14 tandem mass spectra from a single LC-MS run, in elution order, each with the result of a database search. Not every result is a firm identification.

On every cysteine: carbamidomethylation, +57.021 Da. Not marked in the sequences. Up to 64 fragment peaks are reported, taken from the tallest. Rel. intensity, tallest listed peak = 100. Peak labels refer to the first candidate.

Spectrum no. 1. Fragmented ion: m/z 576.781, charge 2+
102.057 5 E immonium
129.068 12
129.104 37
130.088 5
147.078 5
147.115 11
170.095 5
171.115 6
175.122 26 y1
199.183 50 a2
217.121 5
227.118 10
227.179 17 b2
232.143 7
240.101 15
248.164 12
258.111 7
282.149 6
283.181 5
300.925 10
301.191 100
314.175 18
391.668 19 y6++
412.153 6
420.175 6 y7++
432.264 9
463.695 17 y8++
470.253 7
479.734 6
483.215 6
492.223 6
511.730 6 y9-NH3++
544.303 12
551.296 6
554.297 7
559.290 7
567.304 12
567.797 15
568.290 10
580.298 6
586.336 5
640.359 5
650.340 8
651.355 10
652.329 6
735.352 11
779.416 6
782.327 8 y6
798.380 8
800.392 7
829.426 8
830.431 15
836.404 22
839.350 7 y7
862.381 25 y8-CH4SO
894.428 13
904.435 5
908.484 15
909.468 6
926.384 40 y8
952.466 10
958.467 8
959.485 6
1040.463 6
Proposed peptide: IISGPEM[Oxidation]M[Oxidation]SR
P(correct): 0.90
Runners-up: -
Looks chimeric with: QAVANDATGTCGIGHTR (3+, m/z 576.95): 470.253 (y4), 640.359 (y6), 800.392 (y7), 958.467 (y9)

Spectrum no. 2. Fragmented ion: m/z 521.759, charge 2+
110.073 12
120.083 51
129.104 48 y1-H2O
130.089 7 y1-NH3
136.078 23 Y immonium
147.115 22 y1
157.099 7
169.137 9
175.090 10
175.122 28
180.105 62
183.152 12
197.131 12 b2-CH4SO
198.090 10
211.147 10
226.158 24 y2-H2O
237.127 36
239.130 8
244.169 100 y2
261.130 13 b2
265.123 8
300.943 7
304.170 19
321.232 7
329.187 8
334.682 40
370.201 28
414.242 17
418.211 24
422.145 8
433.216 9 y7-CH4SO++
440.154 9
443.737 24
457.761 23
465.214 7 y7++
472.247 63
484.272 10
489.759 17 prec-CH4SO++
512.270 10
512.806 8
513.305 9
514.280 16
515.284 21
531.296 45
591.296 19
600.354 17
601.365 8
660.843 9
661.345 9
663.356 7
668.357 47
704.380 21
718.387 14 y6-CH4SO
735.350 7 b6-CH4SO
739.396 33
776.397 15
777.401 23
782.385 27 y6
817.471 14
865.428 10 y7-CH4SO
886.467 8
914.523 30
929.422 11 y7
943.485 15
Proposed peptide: LM[Oxidation]EM[Oxidation]YVPK
P(correct): 0.99
Runners-up: -

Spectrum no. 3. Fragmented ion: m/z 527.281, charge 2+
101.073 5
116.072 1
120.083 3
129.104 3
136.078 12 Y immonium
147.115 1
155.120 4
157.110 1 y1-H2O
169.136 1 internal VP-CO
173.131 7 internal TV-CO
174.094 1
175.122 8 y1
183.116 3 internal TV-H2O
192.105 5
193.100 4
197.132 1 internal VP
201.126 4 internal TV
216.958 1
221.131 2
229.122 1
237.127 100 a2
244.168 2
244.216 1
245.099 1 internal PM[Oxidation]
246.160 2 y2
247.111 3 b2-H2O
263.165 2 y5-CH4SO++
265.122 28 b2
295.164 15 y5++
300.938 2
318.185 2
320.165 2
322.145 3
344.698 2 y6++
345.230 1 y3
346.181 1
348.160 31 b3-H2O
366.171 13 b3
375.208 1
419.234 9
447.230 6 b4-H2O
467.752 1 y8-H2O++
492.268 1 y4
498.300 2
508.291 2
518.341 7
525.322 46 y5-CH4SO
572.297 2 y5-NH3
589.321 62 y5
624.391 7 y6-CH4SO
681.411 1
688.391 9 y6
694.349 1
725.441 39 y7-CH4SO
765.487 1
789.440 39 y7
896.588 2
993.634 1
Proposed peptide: TYTVPM[Oxidation]VAR
P(correct): 0.99
Runners-up: -

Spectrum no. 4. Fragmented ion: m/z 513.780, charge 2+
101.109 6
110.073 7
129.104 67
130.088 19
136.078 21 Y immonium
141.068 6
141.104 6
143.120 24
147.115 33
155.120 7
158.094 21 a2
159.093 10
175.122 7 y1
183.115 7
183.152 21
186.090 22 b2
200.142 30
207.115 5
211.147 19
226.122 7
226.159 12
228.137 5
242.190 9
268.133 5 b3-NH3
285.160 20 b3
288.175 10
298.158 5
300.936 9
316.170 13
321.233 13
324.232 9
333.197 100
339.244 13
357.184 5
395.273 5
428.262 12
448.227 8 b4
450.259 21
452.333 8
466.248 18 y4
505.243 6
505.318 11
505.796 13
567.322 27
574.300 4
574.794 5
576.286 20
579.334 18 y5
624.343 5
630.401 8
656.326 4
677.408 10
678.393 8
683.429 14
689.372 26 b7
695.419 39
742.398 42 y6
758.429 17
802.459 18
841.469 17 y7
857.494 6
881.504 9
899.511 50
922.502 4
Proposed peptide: NAVYIGAYR
P(correct): 0.99
Runners-up: -

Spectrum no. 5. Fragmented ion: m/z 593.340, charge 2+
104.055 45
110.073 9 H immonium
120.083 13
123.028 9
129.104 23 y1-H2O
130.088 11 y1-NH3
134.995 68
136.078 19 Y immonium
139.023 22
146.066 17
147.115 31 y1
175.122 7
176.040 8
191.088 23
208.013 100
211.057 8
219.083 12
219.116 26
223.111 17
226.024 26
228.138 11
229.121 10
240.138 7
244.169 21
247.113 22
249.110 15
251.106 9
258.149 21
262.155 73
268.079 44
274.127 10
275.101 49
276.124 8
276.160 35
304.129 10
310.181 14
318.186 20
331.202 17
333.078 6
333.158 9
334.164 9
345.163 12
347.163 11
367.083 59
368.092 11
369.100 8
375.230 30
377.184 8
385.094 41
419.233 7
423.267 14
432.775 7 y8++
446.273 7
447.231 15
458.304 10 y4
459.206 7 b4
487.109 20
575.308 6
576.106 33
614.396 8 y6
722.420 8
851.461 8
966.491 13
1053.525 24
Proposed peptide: SAYHIGVPLTK
P(correct): 0.90
Runners-up: -

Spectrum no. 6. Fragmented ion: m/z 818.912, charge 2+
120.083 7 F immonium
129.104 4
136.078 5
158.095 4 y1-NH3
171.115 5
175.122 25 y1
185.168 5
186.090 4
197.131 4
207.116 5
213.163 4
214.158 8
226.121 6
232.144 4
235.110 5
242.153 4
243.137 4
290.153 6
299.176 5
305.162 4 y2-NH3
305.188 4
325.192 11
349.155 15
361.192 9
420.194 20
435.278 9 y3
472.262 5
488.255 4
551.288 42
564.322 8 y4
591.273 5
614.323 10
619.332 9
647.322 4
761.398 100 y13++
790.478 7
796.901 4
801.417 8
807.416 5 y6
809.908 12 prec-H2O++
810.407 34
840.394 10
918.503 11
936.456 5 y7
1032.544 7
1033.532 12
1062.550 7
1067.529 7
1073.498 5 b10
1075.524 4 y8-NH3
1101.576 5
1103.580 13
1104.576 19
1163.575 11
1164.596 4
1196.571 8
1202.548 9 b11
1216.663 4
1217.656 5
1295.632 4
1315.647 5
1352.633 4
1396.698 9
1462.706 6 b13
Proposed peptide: DTGSALRENEELFR
P(correct): 0.90
Runners-up: -
Looks chimeric with: AFAAITTNTVGEAQSR (2+, m/z 818.93): 290.153 (b3), 361.192 (b4), 647.322 (y6), 1163.575 (y11)

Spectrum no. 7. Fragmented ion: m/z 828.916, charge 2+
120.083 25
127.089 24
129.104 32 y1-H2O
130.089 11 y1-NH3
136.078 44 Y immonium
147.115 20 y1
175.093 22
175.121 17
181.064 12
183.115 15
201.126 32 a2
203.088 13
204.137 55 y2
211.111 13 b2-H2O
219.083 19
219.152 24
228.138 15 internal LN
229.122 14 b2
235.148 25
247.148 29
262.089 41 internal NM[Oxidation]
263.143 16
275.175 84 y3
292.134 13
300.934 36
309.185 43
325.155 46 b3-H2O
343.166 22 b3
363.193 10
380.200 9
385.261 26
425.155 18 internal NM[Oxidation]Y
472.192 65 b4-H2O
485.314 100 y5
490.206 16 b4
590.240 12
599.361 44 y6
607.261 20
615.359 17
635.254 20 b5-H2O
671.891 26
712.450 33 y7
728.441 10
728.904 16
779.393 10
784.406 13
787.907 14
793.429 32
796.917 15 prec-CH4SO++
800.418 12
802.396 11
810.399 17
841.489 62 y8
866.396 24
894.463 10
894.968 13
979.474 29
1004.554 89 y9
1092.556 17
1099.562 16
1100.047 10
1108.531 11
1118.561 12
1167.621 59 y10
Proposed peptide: EVNM[Oxidation]YYELNPIAGK
P(correct): 0.99
Runners-up: -

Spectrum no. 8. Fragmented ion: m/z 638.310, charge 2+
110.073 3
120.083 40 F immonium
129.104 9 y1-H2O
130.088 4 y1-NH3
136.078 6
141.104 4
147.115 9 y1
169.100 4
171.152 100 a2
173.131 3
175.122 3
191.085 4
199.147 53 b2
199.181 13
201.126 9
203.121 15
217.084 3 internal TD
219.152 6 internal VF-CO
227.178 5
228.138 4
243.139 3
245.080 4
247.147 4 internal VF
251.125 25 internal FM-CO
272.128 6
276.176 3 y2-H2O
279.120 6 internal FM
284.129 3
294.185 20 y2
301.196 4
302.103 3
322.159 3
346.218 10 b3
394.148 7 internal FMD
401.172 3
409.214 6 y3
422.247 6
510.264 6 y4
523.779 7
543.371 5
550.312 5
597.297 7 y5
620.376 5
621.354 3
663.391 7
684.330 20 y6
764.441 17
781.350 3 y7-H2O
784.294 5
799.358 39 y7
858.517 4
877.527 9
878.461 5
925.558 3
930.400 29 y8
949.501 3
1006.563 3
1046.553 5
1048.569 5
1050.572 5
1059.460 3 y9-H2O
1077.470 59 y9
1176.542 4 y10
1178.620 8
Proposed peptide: VVFMDSSTDFK
P(correct): 0.99
Runners-up: -

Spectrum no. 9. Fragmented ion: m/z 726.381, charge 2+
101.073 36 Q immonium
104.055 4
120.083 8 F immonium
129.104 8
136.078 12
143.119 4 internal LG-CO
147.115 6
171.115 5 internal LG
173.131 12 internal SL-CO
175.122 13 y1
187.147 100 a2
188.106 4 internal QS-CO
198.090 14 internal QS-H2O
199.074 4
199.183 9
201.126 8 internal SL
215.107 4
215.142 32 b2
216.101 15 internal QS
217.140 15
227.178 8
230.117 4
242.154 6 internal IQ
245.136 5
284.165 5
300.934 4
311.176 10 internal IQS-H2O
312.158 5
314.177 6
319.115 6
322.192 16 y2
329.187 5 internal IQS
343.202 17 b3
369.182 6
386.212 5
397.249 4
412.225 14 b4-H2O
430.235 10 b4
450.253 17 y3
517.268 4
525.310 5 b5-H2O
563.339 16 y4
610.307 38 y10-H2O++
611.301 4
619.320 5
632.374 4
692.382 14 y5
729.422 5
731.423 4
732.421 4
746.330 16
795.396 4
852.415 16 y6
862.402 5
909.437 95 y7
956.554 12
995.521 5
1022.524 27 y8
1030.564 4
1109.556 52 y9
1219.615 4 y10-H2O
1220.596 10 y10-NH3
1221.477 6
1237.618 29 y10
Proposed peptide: TIQSLGCELQFR
P(correct): 0.99
Runners-up: -

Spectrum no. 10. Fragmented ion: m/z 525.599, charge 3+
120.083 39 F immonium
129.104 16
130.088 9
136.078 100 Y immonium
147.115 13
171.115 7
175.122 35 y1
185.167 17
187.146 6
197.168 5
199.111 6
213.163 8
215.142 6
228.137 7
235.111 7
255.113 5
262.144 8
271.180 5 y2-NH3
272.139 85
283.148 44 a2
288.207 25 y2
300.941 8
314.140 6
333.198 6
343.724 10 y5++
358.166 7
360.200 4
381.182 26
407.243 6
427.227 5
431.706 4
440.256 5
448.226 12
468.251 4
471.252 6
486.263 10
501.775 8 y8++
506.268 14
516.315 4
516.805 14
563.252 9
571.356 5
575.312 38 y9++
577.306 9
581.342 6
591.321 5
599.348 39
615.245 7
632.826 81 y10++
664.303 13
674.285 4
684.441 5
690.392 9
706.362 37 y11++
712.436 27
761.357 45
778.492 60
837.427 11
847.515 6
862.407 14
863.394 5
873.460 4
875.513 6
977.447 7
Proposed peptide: YFDFSNDRLELR
P(correct): 0.99
Runners-up: -
Looks chimeric with: KIEDLITPTDWDK (3+, m/z 525.28): 147.115 (y1), 262.144 (y2), 448.226 (y3), 486.263 (b4), 563.252 (y4), 599.348 (b5), 664.303 (y5), 712.436 (b6), 761.357 (y6), 862.407 (y7)

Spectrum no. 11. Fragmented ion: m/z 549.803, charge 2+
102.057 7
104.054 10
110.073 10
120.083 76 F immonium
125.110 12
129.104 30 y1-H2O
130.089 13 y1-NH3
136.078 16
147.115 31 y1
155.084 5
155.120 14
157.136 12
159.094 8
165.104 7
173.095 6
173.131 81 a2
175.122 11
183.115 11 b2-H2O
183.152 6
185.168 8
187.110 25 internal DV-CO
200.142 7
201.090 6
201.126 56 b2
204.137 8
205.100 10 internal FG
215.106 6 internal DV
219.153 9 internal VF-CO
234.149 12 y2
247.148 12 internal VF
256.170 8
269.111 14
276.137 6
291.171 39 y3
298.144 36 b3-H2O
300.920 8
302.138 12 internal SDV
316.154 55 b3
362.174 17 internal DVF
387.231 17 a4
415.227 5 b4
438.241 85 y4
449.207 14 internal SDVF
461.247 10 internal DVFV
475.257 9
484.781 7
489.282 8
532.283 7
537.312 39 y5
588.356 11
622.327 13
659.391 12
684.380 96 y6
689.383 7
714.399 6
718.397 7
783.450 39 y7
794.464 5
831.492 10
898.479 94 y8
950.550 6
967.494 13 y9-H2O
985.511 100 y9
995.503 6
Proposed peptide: LSDVFVFGSK
P(correct): 0.99
Runners-up: -

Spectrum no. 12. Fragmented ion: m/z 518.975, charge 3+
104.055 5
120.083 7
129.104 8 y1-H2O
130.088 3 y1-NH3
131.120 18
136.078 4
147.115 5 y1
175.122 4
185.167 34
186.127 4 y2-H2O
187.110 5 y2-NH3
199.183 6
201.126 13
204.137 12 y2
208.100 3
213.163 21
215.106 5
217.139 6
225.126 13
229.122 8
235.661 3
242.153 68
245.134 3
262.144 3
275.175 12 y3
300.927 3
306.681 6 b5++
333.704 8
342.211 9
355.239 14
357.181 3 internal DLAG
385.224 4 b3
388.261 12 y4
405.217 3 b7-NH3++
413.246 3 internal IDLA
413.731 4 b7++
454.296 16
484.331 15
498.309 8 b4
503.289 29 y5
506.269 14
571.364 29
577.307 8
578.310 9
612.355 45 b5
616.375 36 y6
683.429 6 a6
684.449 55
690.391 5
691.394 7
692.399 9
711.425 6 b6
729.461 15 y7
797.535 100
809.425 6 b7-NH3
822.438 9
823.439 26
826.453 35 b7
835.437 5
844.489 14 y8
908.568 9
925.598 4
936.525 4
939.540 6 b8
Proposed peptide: LRDINVDIIDLAGK
P(correct): 0.99
Runners-up: -
Looks chimeric with: IQILSPLVR (2+, m/z 519.85): 175.122 (y1), 242.153 (b2), 355.239 (b3), 484.331 (y4), 571.364 (y5), 684.449 (y6), 797.535 (y7), 925.598 (y8)

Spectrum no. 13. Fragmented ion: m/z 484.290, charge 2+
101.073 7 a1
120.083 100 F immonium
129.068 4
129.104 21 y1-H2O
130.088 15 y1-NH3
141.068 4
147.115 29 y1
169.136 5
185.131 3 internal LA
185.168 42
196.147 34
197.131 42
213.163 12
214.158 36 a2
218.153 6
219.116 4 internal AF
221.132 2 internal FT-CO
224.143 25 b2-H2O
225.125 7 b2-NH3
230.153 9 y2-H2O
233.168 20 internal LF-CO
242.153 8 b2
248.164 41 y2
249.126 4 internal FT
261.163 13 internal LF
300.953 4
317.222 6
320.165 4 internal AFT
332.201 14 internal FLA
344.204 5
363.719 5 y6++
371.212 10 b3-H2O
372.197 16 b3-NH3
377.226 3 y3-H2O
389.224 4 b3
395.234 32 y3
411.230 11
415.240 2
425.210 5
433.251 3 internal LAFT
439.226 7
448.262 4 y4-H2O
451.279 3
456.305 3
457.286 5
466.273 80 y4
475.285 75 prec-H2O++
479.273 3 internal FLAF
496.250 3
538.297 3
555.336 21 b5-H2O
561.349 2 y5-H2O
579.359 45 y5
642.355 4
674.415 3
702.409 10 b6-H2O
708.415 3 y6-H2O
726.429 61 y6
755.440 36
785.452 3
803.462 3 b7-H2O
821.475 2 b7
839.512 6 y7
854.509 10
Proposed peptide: QLFLAFTK
P(correct): 0.99
Runners-up: -

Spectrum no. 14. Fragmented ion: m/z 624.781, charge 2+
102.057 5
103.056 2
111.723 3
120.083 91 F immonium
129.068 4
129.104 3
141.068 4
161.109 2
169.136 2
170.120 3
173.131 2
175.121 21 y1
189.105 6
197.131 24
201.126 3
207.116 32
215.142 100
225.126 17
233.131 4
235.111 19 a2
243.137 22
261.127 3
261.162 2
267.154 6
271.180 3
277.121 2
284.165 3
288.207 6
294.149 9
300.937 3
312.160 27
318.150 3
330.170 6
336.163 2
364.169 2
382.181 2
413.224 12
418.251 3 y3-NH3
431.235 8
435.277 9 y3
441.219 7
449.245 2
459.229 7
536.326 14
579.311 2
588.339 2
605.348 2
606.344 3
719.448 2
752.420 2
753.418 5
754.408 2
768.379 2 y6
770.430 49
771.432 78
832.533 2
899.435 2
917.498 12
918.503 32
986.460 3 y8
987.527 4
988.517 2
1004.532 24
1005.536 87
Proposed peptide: DFAM[Oxidation]MDSLFR
P(correct): 0.70
Runners-up: DFAMM[Oxidation]DSLFR, probability 0.15; none of these, probability 0.15
The peaks do not settle the modification site.

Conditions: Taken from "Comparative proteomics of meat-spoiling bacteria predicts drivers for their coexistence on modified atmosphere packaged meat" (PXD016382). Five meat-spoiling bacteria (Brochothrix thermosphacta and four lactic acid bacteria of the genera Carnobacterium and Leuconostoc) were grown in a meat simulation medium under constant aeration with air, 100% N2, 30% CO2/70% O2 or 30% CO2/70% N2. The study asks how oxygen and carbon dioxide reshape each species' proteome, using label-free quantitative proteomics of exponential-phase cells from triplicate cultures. The sample: material: bacterial cells; medium: meat simulation medium; time: exponential growth phase. Enzymatic digestion was performed using trypsin. Precursors were fragmented using HCD; instrument: Q Exactive HF-X.